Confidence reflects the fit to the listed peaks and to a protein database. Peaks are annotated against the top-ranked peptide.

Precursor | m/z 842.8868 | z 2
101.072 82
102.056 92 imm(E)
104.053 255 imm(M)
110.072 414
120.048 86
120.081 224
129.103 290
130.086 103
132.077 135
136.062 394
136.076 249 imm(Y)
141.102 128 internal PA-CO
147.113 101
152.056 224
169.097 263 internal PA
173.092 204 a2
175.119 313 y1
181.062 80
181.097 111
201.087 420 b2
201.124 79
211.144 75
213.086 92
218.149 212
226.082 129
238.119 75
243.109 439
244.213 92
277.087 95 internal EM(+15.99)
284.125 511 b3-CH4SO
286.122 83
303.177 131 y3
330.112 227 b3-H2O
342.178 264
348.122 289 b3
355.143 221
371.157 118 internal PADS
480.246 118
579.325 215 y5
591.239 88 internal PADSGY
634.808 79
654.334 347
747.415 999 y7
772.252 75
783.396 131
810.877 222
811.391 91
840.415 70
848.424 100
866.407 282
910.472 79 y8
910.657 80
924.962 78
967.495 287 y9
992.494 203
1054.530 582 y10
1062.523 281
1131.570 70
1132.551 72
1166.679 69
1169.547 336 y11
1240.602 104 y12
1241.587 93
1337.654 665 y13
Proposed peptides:
- AEM(+15.99)PADSGYPAYLGAR | 99%
PTMs: oxidation on M3; Calculated monoisotopic mass: 1683.7563 Da; Error: +1.6 ppm; Intensity explained: 51%; Bonds covered: 11 of 15; Source protein: V-type proton ATPase catalytic subunit A (ATP6V1A, P38606); Protein positions: 366-381; Taxon: Homo sapiens; Order taken from the database: A1-E2, P10-A11, Y12-L13, G14-A15

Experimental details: The biological source of the sample is Homo sapiens. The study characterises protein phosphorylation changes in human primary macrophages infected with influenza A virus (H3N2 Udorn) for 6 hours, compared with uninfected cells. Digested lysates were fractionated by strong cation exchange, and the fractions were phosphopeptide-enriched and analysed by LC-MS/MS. These are HCD spectra.